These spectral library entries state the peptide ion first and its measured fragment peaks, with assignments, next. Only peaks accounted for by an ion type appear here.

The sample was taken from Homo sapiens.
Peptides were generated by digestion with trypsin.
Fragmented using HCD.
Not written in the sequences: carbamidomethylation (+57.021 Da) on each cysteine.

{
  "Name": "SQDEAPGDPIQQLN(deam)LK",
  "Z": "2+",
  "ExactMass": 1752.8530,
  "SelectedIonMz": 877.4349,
  "mass_to_charge": [216.10,954.56,331.12,270.11,245.08,316.11,1223.66,260.20,314.10,339.20,147.11,201.09,467.26,183.15,460.17,608.30,744.43,480.25,199.07,580.34,695.37,129.10,101.07,727.40,599.34,227.07,616.37,488.31,211.14,443.14,217.08,198.09,367.16,375.22,513.19,1126.61,244.09,432.17,257.12,373.14,442.16,313.11,341.15,485.23],
  "i": [100,92,73,69,64,59,56,36,36,29,27,25,25,22,22,21,21,21,21,20,19,19,17,16,14,14,14,13,12,12,12,12,11,11,11,10,10,10,10,10,9,9,9,8],
  "label": ["b2","y8","b3","internal PGD","internal DE","internal DEA","y11","y2","b3-NH3","internal PIQ","y1","internal EA","internal PIQQ","internal PI-CO","b4","internal PGDPIQ","y6","internal PGDPI","b2-NH3","internal PIQQL","internal PIQQLN(deam)","y1-H2O","imm Q","y6-NH3","y5-NH3","internal DE-H2O","y5","y4","internal PI","b4-NH3","internal DE-CO","b2-H2O","internal PGDP","y3","b5-H2O","y10","internal QD","a4","internal QQ","internal QDE","b4-H2O","b3-H2O","internal APGD","internal QQLN(deam)"]
}
ID confidence: near certain, 99%

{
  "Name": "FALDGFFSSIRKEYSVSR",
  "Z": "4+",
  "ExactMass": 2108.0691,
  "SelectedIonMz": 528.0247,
  "mass_to_charge": [120.08,729.89,656.35,191.12,889.45,831.93,219.11,157.13,612.84,611.31,229.12,183.11,803.42,721.38,175.12,448.25,320.12,201.12,720.88,647.84,286.14,880.44,868.45,185.13,512.78,740.36,569.32,604.33,554.96,822.93,593.30,262.15,647.35],
  "i": [100,40,32,30,23,22,15,11,10,7,7,6,5,5,5,4,4,4,4,4,4,3,3,3,2,2,2,2,1,1,1,1,1],
  "label": ["imm F","y12^2+","y11^2+","a2","y15^2+","y14^2+","b2","internal AL-CO","y10^2+","y5","internal LD","internal SI-H2O","y13^2+","y12-H2O^2+ iso1","y1","y4","internal DGF","internal SI","y12-H2O^2+","y11-NH3^2+","internal LDG","y15-H2O^2+","y7","internal AL","y8^2+","y6","y9^2+","y10-NH3^2+","y14^3+","y14-H2O^2+","y15^3+","y2","y11-H2O^2+"]
}
ID confidence: near certain, 99%

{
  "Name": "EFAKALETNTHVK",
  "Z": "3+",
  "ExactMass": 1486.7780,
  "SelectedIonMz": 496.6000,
  "mass_to_charge": [129.10,529.28,699.37,642.36,598.33,120.08,249.12,110.07,484.28,200.14,383.24,147.11,828.42,458.24,246.18,810.41,553.27,237.13,597.34,581.31,682.34,130.09,490.93,239.11,490.60,1012.55,941.50,570.82,772.40,350.19,209.14,454.20,606.34,157.13,771.41,185.13,259.11,811.40,353.16,405.71,561.82,335.14,995.53,314.17,506.77],
  "i": [100,98,66,55,52,42,37,35,35,29,28,26,23,23,22,19,18,18,17,16,16,14,13,13,13,13,13,12,12,12,12,11,10,10,9,7,6,6,6,6,6,5,5,5,5],
  "label": ["y1-H2O","b5-H2O","y6","b6-H2O","y5","imm F","a2","imm H","y4","internal AK","y3","y1","y7","b4-H2O","y2","y7-H2O","b10^2+","internal HV","y11-H2O^2+","y5-NH3","y6-NH3","y1-NH3","precursor-NH3^3+","internal TH","precursor-H2O^3+","y9","y8","y10^2+","b7-NH3","y6^2+","internal HV-CO","internal TNTH","y11^2+","internal AL-CO","b7-H2O","internal AL","b2-H2O","y7-NH3","internal NTH","y7-H2O^2+","y10-H2O^2+","internal NTH-H2O","y9-NH3","internal ALE","y9^2+"]
}
ID confidence: near certain, 99%

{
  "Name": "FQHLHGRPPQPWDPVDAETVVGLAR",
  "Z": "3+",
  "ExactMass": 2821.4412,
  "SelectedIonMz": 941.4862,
  "mass_to_charge": [1226.68,1149.10,413.19,798.90,1080.56,915.53,526.28,1205.64,251.15,876.46,849.78,1198.62,1030.55,1341.71,663.34,599.81,1274.17,974.00,1624.83,223.16,498.28,715.45,395.18,613.84,399.17,721.33,635.34,1596.78,276.13,954.97,844.49,1052.55,812.92,741.88,954.47,259.11,741.39,515.33,416.26,1052.06,1140.59,789.89,720.36],
  "i": [100,54,50,44,27,26,22,21,16,14,13,13,13,13,12,12,11,10,9,9,8,8,7,7,7,7,6,6,6,5,5,5,5,4,4,4,4,4,4,4,3,3,3],
  "label": ["y12","y21^2+","b3","b13^2+","y20^2+","y9","b4","y22^2+","internal HL","b7","y23^3+","b10","y10","y13","b5","b10^2+","y23^2+","y18^2+","y15","internal HL-CO","a4","y7","b3-H2O","y12^2+","internal PWD","internal PPQPWD","a5","b13","b2","b16^2+ iso1","y8","b9-H2O","y15^2+","b12^2+ iso1","b16^2+","b2-NH3","b12^2+","y5","y4","y19^2+","y21-NH3^2+","b13-H2O^2+","b6"]
}
ID confidence: near certain, 99%